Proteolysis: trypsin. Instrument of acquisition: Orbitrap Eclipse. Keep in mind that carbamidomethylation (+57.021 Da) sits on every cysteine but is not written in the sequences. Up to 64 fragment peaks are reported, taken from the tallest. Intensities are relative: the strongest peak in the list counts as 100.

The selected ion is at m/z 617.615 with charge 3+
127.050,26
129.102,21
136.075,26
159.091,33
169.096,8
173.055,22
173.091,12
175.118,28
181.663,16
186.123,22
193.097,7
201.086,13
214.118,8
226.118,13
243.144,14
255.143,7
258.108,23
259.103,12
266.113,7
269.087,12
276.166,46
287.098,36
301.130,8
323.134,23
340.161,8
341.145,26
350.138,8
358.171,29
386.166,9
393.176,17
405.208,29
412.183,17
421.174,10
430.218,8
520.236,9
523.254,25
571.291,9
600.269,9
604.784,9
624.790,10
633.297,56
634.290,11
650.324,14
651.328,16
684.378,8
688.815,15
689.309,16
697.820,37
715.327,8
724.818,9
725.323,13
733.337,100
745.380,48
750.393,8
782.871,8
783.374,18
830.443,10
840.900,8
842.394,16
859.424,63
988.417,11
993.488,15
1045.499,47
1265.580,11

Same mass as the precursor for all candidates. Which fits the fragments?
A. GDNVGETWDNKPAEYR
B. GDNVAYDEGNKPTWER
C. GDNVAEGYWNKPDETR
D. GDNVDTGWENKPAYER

The answer is C. b and y ions that find a matching peak: 6 for A, 7 for B, 18 for C and 6 for D.

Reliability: confident, 99%
Labelled peaks: 136.075 is immonium Y, 159.091 is immonium W, 173.055 is b2, 173.091 is internal AE-CO, 175.118 is y1, 186.123 is internal NV-CO, 201.086 is internal AE, 214.118 is internal NV, 243.144 is internal NK, 258.108 is internal AEG, 259.103 is a3, 269.087 is b3-H2O, 276.166 is y2, 287.098 is b3, 301.130 is internal WN, 358.171 is a4, 386.166 is b4, 405.208 is y3, 430.218 is y7++, 520.236 is y4, 523.254 is y8++, 604.784 is y9++, 624.790 is y10-NH3++, 633.297 is y10++, 688.815 is y11-H2O++, 689.309 is y11-NH3++, 697.820 is y11++, 724.818 is y12-NH3++, 725.323 is y12-NH3++ iso1, 733.337 is y12++, 745.380 is y6, 782.871 is y13++, 842.394 is y7-NH3, 859.424 is y7, 1045.499 is y8, 1265.580 is y10